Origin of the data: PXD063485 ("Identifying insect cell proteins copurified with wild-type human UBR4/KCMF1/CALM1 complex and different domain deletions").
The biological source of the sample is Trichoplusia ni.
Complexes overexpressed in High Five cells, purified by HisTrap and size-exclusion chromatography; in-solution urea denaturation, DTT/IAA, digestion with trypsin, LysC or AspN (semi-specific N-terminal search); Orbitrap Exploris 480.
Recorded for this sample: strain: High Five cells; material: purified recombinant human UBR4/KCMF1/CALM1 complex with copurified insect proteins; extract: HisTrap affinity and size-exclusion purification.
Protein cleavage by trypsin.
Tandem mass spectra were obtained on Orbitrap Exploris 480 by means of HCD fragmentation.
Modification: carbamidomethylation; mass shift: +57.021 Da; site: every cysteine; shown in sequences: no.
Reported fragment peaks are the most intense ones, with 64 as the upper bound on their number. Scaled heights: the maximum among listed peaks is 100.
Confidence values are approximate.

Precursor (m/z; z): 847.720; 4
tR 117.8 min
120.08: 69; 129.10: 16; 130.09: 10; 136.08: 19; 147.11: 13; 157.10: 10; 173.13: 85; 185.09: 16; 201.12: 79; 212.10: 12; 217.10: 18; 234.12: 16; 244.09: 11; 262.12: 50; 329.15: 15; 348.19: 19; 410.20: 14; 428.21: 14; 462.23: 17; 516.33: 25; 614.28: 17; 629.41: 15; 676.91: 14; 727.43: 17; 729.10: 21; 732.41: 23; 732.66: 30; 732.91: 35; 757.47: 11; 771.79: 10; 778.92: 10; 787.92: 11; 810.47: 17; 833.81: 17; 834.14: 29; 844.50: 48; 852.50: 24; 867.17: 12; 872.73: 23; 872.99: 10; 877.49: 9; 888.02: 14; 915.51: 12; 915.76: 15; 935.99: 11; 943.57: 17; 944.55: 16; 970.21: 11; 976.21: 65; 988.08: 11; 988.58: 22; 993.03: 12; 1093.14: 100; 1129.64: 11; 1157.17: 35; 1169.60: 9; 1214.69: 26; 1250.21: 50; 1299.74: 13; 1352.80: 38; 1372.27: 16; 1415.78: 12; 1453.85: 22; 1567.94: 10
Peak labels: 147.11 is y(1), 516.33 is y(5), 629.41 is y(6), 757.47 is y(7), 844.50 is y(8), 943.57 is y(9), 1352.80 is y(13), 676.91 is y(13)(2+), 1453.85 is y(14), 727.43 is y(14)(2+), 852.50 is y(16)(2+), 888.02 is y(17)(2+), 988.08 is y(19)(2+), 1093.14 is y(21)(2+), 729.10 is y(21)(3+), 1157.17 is y(23)(2+), 771.79 is y(23)(3+), 1214.69 is y(24)(2+), 1250.21 is y(25)(2+), 833.81 is y(25)(3+), 1299.74 is y(26)(2+), 976.21 is y(30)(3+), 201.12 is b(2), 348.19 is b(3), 462.23 is b(4), 129.10 is y(1)-H2O, 130.09 is y(1)-NH3, 173.13 is a(2), 157.10 is int PS-CO, 185.09 is int PS, 212.10 is int NP, 234.12 is int FN-CO, 244.09 is int ADG, 262.12 is int FN, 329.15 is int PSGS, 428.21 is int PSGSV, 120.08 is F immonium, 834.14 is y(25)(3+) isotope, 988.58 is y(19)(2+) isotope
Best hit: TVFNPSGSVADGAPISIAHLTPAQLVSQLAARAK, probability 90%
Bond coverage: 19 of 33
Protein: Serine/arginine repetitive matrix protein 1-like (LOC113503657, A0A7E5WMZ1)
Location: 624-657
Precursor neutral mass: 3386.851 Da